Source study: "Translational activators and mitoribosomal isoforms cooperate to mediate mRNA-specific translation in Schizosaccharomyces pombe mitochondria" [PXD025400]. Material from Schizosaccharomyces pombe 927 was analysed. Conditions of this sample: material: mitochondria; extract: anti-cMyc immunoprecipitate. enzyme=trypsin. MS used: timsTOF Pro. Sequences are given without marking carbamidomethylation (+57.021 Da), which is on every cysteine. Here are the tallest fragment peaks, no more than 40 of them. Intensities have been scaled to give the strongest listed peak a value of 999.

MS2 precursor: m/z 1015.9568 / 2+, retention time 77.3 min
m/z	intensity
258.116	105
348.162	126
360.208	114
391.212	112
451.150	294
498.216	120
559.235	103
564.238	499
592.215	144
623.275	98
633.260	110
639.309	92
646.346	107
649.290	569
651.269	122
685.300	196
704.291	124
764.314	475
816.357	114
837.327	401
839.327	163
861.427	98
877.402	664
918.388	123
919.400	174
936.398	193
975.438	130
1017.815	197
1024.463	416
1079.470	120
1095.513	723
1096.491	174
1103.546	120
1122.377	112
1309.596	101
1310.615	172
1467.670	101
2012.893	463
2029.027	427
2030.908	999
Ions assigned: 649.290 = y(7) | 764.314 = y(8) +D | 877.402 = y(9) +L | 1024.463 = y(10) +F | 1095.513 = y(11) +A | 1309.596 = y(13) +DV | 1467.670 = y(15) +SA | 451.150 = b(4) | 564.238 = b(5) +L | 651.269 = b(6) +S | 837.327 = b(8) +AD | 936.398 = b(9) +V | 633.260 = b(6)-H2O | 704.291 = b(7)-H2O | 918.388 = b(9)-H2O | 623.275 = a(6) | 2030.908 = prec
Suggested sequence: M(ox)SSELSADVAFLDSGDSAGR
Confidence: 99%
Mods: oxidation on M1
Formula: C82H131N23O35S
Calculated mass: 2029.8899 Da
Intensity explained: 62%
Backbone bonds with an ion: 10 of 19
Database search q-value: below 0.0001
Protein match: Putative pyruvate decarboxylase C3G9.11c (SPAC3G9.11c, O42873)
Location: 132-151
Protein's organism: Schizosaccharomyces pombe
Measured neutral mass: 2029.899 Da